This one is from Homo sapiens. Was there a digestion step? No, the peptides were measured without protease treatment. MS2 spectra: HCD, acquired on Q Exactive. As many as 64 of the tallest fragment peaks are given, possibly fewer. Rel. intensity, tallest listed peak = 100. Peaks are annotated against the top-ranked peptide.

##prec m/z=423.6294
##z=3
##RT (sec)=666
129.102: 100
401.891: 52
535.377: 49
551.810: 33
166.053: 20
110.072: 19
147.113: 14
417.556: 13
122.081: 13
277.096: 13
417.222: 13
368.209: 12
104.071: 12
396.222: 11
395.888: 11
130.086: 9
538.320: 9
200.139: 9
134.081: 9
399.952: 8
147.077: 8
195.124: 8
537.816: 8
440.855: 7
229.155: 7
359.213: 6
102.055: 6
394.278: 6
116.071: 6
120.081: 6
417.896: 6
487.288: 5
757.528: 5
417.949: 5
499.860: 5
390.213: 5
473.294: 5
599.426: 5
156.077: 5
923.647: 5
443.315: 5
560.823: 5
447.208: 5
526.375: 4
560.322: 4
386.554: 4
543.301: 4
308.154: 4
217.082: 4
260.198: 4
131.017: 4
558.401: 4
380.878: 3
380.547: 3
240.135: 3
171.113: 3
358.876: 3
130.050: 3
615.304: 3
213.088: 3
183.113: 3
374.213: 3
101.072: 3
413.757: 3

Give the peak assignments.
y1 = 147.113, y2 = 260.198, y5 = 558.401, y7 = 757.528, y8++ = 443.315, y9++ = 499.860, y10++ = 535.377, y11++ = 599.426, y11+++ = 399.952, b2 = 200.139, y1-H2O = 129.102, y1-NH3 = 130.086, b2-NH3 = 183.113, precursor-NH3+++ = 417.949

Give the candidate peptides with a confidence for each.
AKALKAKKAVLK (prob. 0.99)